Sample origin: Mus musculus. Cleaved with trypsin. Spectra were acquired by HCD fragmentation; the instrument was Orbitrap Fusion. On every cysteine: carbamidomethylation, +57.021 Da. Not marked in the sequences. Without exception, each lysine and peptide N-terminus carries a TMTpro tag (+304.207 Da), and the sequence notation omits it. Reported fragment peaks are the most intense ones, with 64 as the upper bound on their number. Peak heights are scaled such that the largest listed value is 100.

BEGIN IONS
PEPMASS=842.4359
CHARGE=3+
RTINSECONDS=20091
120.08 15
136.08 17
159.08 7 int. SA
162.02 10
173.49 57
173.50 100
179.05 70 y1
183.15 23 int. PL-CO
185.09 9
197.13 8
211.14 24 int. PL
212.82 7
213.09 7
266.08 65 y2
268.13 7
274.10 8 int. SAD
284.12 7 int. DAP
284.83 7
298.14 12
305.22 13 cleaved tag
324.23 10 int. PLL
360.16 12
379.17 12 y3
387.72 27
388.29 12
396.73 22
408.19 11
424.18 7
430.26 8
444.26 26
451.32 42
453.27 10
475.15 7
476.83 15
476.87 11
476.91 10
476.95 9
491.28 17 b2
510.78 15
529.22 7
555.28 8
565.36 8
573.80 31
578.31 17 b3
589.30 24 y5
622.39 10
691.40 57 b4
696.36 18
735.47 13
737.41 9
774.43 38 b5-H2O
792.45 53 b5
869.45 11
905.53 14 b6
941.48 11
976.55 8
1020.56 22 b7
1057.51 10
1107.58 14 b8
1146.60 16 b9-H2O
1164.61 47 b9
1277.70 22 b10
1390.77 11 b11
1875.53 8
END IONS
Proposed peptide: ADSLTLDSGLLTTSADAPLLSC
Confidence: 0.99
Modified residues: only the fixed ones
Molecular formula: C101[13C]7H182N24[15N]2O40S
Theoretical neutral mass: 2524.2903 Da
Precursor error: -1.7 ppm
Intensity explained: 48%
Bond coverage: 14 of 21
Observed mass: 2524.286 Da